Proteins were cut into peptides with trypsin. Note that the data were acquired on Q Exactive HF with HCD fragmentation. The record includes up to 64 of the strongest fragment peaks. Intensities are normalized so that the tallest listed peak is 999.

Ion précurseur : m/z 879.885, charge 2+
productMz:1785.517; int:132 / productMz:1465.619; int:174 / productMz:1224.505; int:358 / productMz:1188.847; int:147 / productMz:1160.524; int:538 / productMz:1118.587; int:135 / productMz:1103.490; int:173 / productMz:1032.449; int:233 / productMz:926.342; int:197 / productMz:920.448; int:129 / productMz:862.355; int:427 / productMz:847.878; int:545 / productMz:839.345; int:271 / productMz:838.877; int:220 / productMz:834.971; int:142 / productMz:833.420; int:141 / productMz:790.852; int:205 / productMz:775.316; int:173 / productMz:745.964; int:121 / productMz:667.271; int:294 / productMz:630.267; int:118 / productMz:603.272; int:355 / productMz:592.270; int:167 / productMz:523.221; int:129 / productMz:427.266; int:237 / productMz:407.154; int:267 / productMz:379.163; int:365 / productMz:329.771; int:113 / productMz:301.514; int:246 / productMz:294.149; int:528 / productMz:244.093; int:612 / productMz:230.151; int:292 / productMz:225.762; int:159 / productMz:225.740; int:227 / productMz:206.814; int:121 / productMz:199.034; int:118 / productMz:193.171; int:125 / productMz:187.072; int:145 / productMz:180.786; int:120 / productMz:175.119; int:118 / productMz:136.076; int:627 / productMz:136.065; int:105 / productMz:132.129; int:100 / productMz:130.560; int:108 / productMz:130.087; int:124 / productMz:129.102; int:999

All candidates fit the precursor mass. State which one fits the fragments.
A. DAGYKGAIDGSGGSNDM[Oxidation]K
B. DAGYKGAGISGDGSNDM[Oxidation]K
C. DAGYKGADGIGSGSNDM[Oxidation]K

Candidate B: DAGYKGAGISGDGSNDM[Oxidation]K. Compare the matched b and y ions: 9 for A, 12 for B and 9 for C.

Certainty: secure
Fragment ions: 294.149 is y2; 523.221 is y4; 667.271 is y6; 926.342 is y9; 1224.505 is y13; 187.072 is b2; 244.093 is b3; 407.154 is b4; 592.270 is b6; 833.420 is b9; 920.448 is b10; 1465.619 is b16; 129.102 is y1-H2O; 130.087 is y1-NH3; 230.151 is y2-CH4SO; 603.272 is y6-CH4SO; 775.316 is y8-CH4SO; 862.355 is y9-CH4SO; 1103.490 is y12-CH4SO; 1160.524 is y13-CH4SO; 379.163 is a4; 136.076 is imm(Y)